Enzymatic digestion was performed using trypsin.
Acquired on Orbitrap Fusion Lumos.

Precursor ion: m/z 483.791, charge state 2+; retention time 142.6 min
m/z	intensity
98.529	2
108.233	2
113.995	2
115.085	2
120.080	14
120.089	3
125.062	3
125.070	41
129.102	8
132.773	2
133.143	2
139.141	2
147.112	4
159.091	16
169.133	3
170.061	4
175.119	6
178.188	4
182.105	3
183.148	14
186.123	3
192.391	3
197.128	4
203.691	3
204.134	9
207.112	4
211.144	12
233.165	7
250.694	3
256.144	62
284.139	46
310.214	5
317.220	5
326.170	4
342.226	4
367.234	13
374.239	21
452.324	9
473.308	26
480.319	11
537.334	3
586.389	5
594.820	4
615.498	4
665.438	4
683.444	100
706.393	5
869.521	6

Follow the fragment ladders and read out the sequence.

The 2+ precursor ion, m/z 483.791, has neutral mass 965.567 Da.

Stepping through the y ions from the C-terminus, beginning from water plus a proton (19.018):
y1 147.112: +128.094 = K
y2 204.134: +57.022 = G
y3 317.220: +113.086 = L/I
y4 374.239: +57.019 = G
y5 473.308: +99.069 = V
y6 586.389: +113.081 = L/I
y7 683.444: +97.055 = P
y8 869.521: +186.077 = W
The gap from the last y ion to the whole peptide (MH+) is 97.05, which corresponds to P

With a calculated mass of 965.570 Da, PWPIVGLGK is the matched peptide. The ladders do not distinguish L from I.

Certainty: 0.99
Fragment annotation:
683.44  y7
256.14  a2
284.14  b2
473.31  y5
374.24  y4
159.09  immonium W
183.15  int. PI-CO
367.23  int. PIVG
211.14  int. PI
480.32  int. PIVGL
204.13  y2
129.10  y1-H2O
869.52  y8
586.39  y6
317.22  y3
310.21  int. PIV
147.11  y1
342.23  y7++
186.12  y2-H2O